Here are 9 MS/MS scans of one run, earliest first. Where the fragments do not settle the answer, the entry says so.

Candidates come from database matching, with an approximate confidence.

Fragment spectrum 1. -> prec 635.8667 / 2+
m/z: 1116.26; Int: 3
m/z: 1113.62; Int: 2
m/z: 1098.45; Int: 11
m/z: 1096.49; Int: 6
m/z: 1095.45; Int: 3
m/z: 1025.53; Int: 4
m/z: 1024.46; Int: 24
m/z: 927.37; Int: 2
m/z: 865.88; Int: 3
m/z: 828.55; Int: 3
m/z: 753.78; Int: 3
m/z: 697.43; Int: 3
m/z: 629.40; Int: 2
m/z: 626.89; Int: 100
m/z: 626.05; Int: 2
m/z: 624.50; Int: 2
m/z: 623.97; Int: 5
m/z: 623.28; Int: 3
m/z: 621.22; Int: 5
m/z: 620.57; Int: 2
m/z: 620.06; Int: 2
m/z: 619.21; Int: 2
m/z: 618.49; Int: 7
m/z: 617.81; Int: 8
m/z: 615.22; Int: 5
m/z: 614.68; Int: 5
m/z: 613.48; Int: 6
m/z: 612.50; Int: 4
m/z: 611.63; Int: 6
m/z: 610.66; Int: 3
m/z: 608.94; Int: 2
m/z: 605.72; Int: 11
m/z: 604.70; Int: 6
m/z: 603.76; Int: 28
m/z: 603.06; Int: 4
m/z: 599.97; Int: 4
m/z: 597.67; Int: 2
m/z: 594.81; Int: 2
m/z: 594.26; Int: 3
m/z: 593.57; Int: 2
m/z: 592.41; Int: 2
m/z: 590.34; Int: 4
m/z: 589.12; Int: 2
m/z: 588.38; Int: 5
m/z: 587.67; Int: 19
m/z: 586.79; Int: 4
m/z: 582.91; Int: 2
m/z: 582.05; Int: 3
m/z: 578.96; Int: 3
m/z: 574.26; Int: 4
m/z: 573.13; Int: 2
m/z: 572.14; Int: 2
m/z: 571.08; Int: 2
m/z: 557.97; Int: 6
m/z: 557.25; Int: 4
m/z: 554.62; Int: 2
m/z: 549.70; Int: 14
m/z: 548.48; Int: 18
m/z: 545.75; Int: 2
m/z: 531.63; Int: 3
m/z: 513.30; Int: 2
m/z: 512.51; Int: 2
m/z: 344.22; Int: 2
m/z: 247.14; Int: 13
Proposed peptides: no peptide assigned
Neutral mass: 1269.719 Da

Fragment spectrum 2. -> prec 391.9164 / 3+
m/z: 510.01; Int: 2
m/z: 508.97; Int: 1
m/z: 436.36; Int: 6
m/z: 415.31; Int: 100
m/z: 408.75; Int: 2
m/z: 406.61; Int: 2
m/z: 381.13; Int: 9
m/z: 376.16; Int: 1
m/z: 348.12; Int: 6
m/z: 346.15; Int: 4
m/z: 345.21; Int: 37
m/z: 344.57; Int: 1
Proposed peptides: no peptide assigned
Neutral mass: 1172.727 Da

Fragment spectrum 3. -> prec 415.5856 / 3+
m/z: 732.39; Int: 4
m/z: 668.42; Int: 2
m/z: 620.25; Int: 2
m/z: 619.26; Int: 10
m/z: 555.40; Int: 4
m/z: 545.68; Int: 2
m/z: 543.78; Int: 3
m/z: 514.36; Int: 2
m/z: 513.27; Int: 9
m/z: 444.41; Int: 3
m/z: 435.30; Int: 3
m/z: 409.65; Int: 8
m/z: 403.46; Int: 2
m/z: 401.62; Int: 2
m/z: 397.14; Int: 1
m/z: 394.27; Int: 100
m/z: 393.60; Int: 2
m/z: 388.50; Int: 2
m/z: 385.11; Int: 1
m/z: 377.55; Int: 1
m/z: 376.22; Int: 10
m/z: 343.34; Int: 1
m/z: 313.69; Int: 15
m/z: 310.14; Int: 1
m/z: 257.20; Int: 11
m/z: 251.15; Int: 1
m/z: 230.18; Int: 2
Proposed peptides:
1. [Acetyl]-INFPLEIK[TMT6plex] | about even
Neutral mass: 1243.735 Da
Labelled peaks: y1 = 376.22 | precursor-H2O^3 = 409.65 | b7^2 = 435.30 | y7^2 = 545.68

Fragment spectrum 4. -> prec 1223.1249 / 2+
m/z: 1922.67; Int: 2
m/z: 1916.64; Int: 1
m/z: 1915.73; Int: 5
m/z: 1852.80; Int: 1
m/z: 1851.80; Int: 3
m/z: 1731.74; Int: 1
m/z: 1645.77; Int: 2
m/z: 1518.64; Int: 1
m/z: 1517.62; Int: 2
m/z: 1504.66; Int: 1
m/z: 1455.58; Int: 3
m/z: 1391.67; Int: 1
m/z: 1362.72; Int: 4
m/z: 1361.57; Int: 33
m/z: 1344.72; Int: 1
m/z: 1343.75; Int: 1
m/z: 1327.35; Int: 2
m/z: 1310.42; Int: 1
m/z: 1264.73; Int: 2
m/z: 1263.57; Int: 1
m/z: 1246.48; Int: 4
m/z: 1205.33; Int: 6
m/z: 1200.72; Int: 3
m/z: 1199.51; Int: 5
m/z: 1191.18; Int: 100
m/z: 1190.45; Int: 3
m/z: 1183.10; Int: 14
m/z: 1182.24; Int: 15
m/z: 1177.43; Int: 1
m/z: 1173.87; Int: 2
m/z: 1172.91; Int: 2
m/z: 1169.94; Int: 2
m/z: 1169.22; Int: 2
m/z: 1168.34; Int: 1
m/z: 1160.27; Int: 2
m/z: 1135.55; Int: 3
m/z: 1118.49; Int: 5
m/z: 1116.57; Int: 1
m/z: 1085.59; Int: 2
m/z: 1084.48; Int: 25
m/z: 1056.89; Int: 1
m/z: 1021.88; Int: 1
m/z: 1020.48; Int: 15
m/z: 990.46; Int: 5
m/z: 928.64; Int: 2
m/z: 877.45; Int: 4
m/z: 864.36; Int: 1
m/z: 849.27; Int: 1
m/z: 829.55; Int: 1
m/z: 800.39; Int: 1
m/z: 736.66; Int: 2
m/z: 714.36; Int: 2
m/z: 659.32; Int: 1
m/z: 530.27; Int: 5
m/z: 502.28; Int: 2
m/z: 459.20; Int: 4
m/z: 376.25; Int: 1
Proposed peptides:
1. [TMT6plex]-GSQPDAELDGAGTSLLRGRC[Carbamidomethyl]R | about even
Neutral mass: 2444.235 Da
Labelled peaks: y4-H2O = 530.27 | y9 = 1118.49 | b10-NH3 = 1182.24 | b10-NH3 iso1 = 1183.10 | b10 = 1199.51 | y11 = 1246.48 | b12 = 1327.35

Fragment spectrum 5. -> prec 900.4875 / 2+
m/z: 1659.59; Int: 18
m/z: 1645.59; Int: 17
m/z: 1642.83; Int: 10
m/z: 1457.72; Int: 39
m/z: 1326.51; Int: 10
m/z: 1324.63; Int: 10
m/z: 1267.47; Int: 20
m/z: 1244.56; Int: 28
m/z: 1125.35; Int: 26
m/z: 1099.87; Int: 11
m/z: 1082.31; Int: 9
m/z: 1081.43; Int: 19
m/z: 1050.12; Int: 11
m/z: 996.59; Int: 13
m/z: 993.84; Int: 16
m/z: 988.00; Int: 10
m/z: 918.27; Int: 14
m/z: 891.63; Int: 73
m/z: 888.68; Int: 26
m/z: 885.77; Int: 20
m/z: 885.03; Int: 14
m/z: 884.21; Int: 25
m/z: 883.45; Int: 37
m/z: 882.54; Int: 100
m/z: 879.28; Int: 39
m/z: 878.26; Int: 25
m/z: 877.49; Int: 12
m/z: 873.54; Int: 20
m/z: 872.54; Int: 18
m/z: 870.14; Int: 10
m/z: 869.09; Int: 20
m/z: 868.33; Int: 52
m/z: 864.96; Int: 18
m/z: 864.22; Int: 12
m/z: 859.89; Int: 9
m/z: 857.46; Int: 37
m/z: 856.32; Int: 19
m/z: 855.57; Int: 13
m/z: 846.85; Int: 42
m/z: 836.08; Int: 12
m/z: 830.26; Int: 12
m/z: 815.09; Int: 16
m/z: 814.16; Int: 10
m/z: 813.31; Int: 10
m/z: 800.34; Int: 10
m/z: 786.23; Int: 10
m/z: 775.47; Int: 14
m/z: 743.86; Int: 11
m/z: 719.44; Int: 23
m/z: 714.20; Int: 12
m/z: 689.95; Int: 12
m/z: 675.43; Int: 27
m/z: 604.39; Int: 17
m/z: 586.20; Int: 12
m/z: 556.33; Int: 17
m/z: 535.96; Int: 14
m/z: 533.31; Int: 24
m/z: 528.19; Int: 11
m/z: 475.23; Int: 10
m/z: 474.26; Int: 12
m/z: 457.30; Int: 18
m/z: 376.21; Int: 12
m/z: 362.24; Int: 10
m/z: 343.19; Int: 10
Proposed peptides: not identified
Neutral mass: 1798.960 Da

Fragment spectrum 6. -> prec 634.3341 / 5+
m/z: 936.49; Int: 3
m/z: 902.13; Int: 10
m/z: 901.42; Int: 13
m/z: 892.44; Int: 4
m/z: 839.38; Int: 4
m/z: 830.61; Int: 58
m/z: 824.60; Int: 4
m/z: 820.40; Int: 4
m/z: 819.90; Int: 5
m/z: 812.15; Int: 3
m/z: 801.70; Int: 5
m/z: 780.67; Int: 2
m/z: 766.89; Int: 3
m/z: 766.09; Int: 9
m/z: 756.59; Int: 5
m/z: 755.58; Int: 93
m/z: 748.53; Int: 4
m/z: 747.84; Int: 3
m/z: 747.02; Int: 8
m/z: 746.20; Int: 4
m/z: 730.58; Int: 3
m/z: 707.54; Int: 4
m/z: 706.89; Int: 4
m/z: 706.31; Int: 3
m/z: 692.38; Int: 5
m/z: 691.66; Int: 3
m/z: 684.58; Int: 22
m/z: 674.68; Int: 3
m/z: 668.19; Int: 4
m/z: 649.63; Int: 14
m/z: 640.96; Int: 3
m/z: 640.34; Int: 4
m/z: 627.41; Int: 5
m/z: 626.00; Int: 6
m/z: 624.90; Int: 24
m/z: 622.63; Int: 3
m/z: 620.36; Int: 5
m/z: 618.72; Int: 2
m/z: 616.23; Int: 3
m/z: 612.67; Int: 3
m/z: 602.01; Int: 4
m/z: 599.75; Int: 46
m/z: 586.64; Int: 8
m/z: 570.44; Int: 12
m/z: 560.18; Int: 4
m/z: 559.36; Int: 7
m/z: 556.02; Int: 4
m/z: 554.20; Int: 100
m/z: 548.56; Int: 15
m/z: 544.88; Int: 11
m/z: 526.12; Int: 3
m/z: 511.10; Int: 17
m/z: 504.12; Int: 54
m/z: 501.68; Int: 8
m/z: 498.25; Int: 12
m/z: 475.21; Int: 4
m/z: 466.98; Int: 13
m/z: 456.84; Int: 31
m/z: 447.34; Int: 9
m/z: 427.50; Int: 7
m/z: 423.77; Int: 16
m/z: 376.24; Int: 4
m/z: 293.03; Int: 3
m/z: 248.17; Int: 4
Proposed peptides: none found
Neutral mass: 3166.634 Da

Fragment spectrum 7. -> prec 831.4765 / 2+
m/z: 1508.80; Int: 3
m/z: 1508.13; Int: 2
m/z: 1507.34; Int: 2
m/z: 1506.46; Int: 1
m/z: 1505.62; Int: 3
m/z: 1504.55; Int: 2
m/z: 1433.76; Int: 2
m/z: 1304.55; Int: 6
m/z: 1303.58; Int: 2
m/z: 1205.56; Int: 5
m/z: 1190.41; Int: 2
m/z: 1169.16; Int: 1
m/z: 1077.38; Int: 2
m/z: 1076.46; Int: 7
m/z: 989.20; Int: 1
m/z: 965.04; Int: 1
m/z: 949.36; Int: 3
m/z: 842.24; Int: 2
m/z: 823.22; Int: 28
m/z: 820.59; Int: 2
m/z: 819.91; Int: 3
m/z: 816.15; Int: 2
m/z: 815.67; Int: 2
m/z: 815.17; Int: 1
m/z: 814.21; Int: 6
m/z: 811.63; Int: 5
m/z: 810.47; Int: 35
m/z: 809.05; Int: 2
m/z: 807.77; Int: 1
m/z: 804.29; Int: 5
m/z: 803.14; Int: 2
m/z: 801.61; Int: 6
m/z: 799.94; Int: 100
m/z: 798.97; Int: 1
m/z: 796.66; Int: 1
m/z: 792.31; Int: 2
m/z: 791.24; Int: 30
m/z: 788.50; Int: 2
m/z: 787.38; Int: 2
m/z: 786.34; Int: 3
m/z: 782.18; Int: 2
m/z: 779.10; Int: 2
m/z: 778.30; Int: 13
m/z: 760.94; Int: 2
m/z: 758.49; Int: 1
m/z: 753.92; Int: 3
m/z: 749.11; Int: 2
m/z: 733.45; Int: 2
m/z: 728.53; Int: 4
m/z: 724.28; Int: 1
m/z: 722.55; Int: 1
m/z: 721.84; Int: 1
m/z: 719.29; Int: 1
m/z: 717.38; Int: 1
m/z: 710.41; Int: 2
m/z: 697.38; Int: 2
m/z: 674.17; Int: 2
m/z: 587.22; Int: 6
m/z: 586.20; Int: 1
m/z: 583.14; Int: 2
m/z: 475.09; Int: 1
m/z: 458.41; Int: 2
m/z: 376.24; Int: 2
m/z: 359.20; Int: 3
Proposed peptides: unassigned
Neutral mass: 1660.938 Da

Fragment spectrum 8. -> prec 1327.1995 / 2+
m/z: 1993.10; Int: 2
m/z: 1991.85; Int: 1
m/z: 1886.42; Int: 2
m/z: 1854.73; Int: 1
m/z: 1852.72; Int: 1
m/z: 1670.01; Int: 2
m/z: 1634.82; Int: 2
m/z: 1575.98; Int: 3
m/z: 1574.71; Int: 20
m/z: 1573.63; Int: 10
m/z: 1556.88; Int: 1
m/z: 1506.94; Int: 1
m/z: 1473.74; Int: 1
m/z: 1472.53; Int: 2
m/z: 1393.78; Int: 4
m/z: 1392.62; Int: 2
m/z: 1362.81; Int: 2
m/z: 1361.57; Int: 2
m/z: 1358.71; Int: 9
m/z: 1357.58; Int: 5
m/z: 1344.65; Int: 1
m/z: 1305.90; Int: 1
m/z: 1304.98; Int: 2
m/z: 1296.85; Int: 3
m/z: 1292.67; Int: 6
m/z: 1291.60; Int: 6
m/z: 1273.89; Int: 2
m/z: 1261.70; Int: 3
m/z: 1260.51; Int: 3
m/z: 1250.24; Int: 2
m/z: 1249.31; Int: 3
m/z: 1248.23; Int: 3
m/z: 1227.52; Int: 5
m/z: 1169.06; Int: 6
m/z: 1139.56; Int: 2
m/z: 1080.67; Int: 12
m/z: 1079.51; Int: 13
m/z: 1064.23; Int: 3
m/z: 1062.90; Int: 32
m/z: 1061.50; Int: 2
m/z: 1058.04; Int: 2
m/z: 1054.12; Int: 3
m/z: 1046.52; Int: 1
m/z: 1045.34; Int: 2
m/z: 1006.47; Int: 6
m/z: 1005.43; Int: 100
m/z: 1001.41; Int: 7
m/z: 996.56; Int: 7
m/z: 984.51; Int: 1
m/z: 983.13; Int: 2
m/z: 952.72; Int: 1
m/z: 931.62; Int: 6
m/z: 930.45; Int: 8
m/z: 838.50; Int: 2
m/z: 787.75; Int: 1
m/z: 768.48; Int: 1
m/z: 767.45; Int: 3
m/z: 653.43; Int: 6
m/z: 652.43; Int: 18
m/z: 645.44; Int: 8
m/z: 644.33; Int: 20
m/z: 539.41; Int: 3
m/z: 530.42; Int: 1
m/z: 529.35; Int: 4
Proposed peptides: unknown
Neutral mass: 2652.384 Da

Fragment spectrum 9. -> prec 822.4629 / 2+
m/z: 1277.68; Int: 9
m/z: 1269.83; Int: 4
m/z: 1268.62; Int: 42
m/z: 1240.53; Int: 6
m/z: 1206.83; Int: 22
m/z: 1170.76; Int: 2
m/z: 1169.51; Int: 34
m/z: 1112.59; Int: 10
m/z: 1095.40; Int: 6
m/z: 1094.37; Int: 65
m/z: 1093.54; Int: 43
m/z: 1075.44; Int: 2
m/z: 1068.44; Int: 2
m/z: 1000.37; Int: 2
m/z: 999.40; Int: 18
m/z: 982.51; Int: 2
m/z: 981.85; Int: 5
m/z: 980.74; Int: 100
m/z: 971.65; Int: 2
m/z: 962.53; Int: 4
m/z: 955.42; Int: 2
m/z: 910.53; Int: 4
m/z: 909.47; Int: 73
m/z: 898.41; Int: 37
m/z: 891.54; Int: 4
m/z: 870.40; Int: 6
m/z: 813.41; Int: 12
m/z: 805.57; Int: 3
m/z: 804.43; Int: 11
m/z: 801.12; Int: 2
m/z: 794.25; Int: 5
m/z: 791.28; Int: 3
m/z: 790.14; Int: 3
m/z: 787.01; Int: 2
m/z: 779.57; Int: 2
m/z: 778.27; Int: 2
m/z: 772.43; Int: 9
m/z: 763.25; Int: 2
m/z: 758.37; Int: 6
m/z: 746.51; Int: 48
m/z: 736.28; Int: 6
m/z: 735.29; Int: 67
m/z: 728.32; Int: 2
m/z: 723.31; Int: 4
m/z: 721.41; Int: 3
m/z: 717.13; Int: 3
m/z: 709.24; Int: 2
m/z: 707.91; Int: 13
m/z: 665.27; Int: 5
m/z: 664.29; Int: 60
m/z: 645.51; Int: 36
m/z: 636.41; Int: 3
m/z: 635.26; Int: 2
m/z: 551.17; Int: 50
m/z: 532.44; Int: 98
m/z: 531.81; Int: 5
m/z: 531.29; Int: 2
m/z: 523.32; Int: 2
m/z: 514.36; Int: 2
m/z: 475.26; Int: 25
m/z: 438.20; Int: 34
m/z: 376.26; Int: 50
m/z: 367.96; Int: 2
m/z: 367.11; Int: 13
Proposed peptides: not identified
Neutral mass: 1642.911 Da

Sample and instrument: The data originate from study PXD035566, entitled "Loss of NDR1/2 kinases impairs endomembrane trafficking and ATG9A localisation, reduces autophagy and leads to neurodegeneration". The sample is from Mus musculus. The sample: strain: C57BL/6J background; material: hippocampus; time: postnatal day 20; extract: total proteome (phospho-enrichment flow-through), high-pH reversed-phase fraction; tmt mix: 5 control and 5 Ndr1/2 double knockout hippocampi; fraction: high-pH fraction 4. The protease here was trypsin. Acquired on Orbitrap Eclipse with CID. Low-resolution MS/MS; allow 0.5 m/z on fragment masses.